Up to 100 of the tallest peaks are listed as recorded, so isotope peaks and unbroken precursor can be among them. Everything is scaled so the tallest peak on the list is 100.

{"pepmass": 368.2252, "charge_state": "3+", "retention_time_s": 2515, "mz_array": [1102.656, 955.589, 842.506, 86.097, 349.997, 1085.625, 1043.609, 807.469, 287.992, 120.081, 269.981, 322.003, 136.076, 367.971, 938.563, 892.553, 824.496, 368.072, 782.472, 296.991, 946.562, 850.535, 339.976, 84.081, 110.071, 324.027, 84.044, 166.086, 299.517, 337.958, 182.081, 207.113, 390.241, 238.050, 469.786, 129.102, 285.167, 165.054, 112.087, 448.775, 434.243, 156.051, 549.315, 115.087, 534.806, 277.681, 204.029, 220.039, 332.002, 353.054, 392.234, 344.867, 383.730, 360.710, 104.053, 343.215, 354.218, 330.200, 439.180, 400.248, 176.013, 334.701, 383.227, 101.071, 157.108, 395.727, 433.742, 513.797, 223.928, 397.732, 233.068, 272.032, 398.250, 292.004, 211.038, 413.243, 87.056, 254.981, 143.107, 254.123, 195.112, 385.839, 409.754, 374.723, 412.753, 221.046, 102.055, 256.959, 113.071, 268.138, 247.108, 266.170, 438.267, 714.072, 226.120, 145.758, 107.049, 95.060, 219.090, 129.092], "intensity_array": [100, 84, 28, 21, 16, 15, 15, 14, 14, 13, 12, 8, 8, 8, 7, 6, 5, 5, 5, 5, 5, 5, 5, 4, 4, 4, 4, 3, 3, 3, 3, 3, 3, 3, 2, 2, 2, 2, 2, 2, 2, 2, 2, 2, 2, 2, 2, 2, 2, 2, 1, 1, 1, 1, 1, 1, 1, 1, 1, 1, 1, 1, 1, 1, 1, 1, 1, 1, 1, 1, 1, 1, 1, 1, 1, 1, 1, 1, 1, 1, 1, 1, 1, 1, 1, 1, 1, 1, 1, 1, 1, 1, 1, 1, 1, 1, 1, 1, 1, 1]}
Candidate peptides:
1. RQLRNRLF, highly likely
Elemental formula: C48H83N19O11; Calculated mass: 1101.6519 Da; Mass error: +1.7 ppm; Cleavages seen: 7 of 7; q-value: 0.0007; Protein's organism: Homo sapiens; Order not fixed by the main ion series: none
Matched peaks:
- 166.086: y_1
- 549.315: y_4
- 409.754: y_6++
- 946.562: y_7
- 285.167: b_2
- 398.250: b_3
- 277.681: b_4++
- 334.701: b_5++
- 824.496: b_6
- 412.753: b_6++
- 268.138: b_2-NH3
- 807.469: b_6-NH3
- 1102.656: p
- 84.044: imm. Q-NH3
- 86.097: imm. L/I
- 87.056: imm. N
- 101.071: imm. Q
- 112.087: imm. R-NH3
- 120.081: imm. F

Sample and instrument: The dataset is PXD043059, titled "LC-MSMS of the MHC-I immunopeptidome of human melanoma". Sample source (organism): Homo sapiens. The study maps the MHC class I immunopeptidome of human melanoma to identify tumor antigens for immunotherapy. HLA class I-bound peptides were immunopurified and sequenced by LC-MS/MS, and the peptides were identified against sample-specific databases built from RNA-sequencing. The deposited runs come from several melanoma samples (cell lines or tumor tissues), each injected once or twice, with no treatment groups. Recorded for this sample: extract: MHC class I immunoprecipitated peptides. The workflow contained no protease digestion step. The experiment used orbitrap as its mass spectrometer.